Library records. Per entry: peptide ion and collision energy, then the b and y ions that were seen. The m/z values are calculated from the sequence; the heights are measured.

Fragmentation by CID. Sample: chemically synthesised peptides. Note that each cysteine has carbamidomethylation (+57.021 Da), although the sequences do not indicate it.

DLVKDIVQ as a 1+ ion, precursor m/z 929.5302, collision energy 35
- 783.46 | 100.0 b7
- 684.39 | 72.0 b6
- 456.28 | 55.0 b4
- 571.31 | 33.0 b5
- 602.35 | 19.0 y5
- 701.42 | 10.0 y6
- 328.19 | 9.0 b3
- 814.50 | 9.0 y7
- 474.26 | 1.0 y4

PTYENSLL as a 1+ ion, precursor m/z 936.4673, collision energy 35
- 805.37 | 100.0 b7
- 605.26 | 60.3 b5
- 491.21 | 59.0 b4
- 692.29 | 30.1 b6
- 738.37 | 19.3 y6
- 362.17 | 9.6 b3
- 575.30 | 6.0 y5
- 446.26 | 2.4 y4
- 839.41 | 2.4 y7

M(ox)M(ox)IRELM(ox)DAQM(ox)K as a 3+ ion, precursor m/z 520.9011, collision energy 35
- 499.22 | 100.0 y8^2
- 634.28 | 53.5 b10^2
- 493.24 | 52.1 y4
- 608.27 | 45.1 y5
- 577.27 | 43.7 y9^2
- 477.22 | 26.8 b7^2
- 755.31 | 18.3 y6
- 707.80 | 14.1 b11^2
- 295.08 | 9.9 b2
- 378.16 | 9.9 y6^2
- 403.70 | 9.9 b6^2
- 422.21 | 9.9 y3
- 347.16 | 8.5 b5^2
- 408.16 | 8.5 b3
- 534.73 | 8.5 b8^2
- 693.31 | 8.5 b5
- 434.70 | 7.0 y7^2
- 806.39 | 5.6 b6
- 294.15 | 4.2 y2
- 570.25 | 4.2 b9^2
- 564.26 | 2.8 b4
- 868.39 | 1.4 y7

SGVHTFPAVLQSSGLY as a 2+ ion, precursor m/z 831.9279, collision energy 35
- 741.39 | 100.0 b15^2
- 896.46 | 38.0 b9
- 684.85 | 31.0 b14^2
- 767.39 | 29.0 y7
- 1137.61 | 26.0 b11
- 1009.55 | 23.0 b10
- 1034.55 | 19.0 y10
- 629.30 | 16.0 b6
- 654.31 | 14.0 y6
- 612.82 | 10.0 b12^2
- 797.39 | 9.0 b8
- 526.25 | 8.0 y5
- 1224.64 | 8.0 b12
- 656.34 | 5.0 b13^2
- 710.37 | 5.0 y13^2
- 1311.67 | 5.0 b13
- 1368.69 | 5.0 b14
- 439.22 | 4.0 y4
- 569.31 | 4.0 b11^2
- 788.41 | 4.0 y15^2
- 866.46 | 4.0 y8
- 726.36 | 3.0 b7
- 295.17 | 2.0 y2
- 352.19 | 2.0 y3
- 482.24 | 2.0 b5
- 505.28 | 2.0 b10^2
- 759.90 | 2.0 y14^2
- 1181.62 | 2.0 y11
- 381.19 | 1.0 b4

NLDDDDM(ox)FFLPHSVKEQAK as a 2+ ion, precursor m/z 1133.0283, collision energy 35
- 1023.56 | 100.0 y9
- 789.45 | 27.5 y7
- 1024.46 | 27.5 b17^2
- 904.44 | 23.2 y15^2
- 846.92 | 14.5 y14^2
- 961.95 | 14.5 y16^2
- 1019.46 | 11.6 y17^2
- 1577.81 | 11.6 y13
- 1242.50 | 10.1 b10
- 1283.71 | 10.1 y11
- 926.51 | 8.7 y8
- 1059.98 | 8.7 b18^2
- 702.41 | 5.8 y6
- 1076.01 | 5.8 y18^2
- 1430.78 | 5.8 y12
- 1476.61 | 5.8 b12
- 603.35 | 4.3 y5
- 895.91 | 4.3 b15^2
- 1136.64 | 4.3 y10
- 1662.71 | 4.3 b14
- 475.25 | 2.9 y4
- 642.36 | 2.9 y11^2
- 688.24 | 2.9 b6
- 782.32 | 2.9 b13^2
- 960.43 | 2.9 b16^2
- 982.35 | 2.9 b8
- 1790.81 | 2.9 b15
- 458.19 | 1.4 b4
- 715.89 | 1.4 y12^2
- 831.86 | 1.4 b14^2
- 1807.87 | 1.4 y15

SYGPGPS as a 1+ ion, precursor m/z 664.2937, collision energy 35
- 414.20 | 100.0 y5
- 357.18 | 82.0 y4
- 462.20 | 16.0 b5
- 203.10 | 10.0 y2
- 260.12 | 7.0 y3
- 559.25 | 5.0 b6
- 577.26 | 3.0 y6
- 405.18 | 1.0 b4

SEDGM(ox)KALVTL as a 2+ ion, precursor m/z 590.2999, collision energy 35
- 947.45 | 100.0 b9
- 524.75 | 77.0 b10^2
- 233.15 | 52.0 y2
- 516.34 | 36.0 y5
- 848.49 | 31.0 y8
- 332.11 | 11.0 b3
- 474.23 | 10.0 b9^2
- 963.52 | 10.0 y9
- 536.17 | 7.0 b5
- 644.43 | 6.0 y6
- 735.30 | 6.0 b7
- 1048.50 | 5.0 b10
- 217.08 | 4.0 b2
- 664.26 | 4.0 b6
- 445.30 | 3.0 y4
- 482.26 | 3.0 y9^2
- 424.69 | 2.0 b8^2

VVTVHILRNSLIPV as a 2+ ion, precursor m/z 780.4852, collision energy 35
- 673.42 | 100.0 b12^2
- 1345.83 | 57.0 b12
- 616.88 | 37.0 b11^2
- 560.34 | 11.0 b10^2
- 1232.75 | 7.0 b11
- 762.49 | 5.0 b7
- 721.95 | 4.0 b13^2
- 328.22 | 2.0 y3
- 649.40 | 2.0 b6
- 1161.71 | 2.0 y10
- 911.57 | 1.0 y8
- 918.59 | 1.0 b8

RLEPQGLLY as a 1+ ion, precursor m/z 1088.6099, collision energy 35
- 907.54 | 100.0 b8
- 399.24 | 68.0 b3
- 690.38 | 31.0 y6
- 794.45 | 25.0 b7
- 624.35 | 17.0 b5
- 681.37 | 17.0 b6
- 496.29 | 5.0 b4
- 819.42 | 5.0 y7
- 593.33 | 2.0 y5
- 932.51 | 2.0 y8
- 408.25 | 1.0 y3